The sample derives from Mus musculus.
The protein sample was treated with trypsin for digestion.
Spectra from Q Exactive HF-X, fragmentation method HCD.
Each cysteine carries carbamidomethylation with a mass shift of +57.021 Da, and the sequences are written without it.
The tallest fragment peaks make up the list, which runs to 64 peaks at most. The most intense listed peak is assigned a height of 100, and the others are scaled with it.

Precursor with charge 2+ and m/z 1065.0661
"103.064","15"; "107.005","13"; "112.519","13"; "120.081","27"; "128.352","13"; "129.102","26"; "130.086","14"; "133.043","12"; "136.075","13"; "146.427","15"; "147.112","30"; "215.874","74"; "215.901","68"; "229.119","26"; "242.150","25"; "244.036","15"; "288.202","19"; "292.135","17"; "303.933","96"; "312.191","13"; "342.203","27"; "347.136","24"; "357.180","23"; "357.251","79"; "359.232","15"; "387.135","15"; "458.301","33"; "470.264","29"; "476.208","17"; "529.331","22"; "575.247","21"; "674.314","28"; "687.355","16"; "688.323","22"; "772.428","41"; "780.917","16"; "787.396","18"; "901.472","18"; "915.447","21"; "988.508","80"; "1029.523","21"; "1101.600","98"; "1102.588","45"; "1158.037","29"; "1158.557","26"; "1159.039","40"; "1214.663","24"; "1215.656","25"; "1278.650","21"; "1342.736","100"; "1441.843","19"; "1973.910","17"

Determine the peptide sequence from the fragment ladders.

Given a precursor m/z of 1065.0661 and a charge of 2+, the neutral mass equals 2128.118 Da.

The y series goes from the C-terminus, and its starting value is water plus a proton (19.018):
y1 147.112: +128.094 = K
y3 357.251: +210.139 = possibly L/I + P (order not shown)
y4 458.301: +101.050 = T
y5 529.331: +71.030 = A
y7 772.428: +243.097 = possibly D + Q, or E + N, or G + W (order not shown)
y8 901.472: +129.044 = E
y9 988.508: +87.036 = S
y10 1101.600: +113.092 = L/I
y12 1342.736: +241.136 = possibly L/I + Q (order not shown)
Step from the final y ion to the whole peptide (MH+): 786.39 = a stretch of undetermined residues

Reading the b ions from the N-terminus, with a proton (1.007) as the start:
b2 229.119: +228.112 = possibly D + L/I, or E + V, or M + P (order not shown)
b3 342.203: +113.084 = L/I
b4 470.264: +128.061 = Q
b? 688.323: +218.059 = possibly A + M(+15.99), or M + S (order not shown)
b? 787.396: +99.073 = V
b? 915.447: +128.051 = Q

From b 915.447, y 1101.600 and the neutral mass: 113.09 = L/I

Together the steps give {228.112}LQ{218.059}VQLLSE{243.097}AT{210.139}K, with each open stretch written as its mass. Mass does not tell L from I, so L stands for either.

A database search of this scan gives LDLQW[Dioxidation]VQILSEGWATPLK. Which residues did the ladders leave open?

228.112 Da is LD, whose residues add up to 228.111.
218.059 Da is W[Dioxidation], whose residues add up to 218.069.
243.097 Da is GW, whose residues add up to 243.101.
210.139 Da is PL, whose residues add up to 210.137.
Its calculated mass is 2128.120 Da, and the precursor gives 2128.118.

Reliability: probable
Peak annotations: y_12 = 1342.74, y_10 = 1101.60, y_9 = 988.51, y_3 = 357.25, y_7 = 772.43, y_4 = 458.30, y_1 = 147.11, b_4 = 470.26, b_3 = 342.20, b_2 = 229.12, y_1-18 = 129.10, int LQ = 242.15, y_11 isotope = 1215.66, int QW[Dioxidation] = 347.14, y_11 = 1214.66, y_5 = 529.33, b_5 = 688.32, b_7 = 915.45, int DLQW[Dioxidation] = 575.25, b_6 = 787.40, y_8 = 901.47, y_1-17 = 130.09, int TPL = 312.19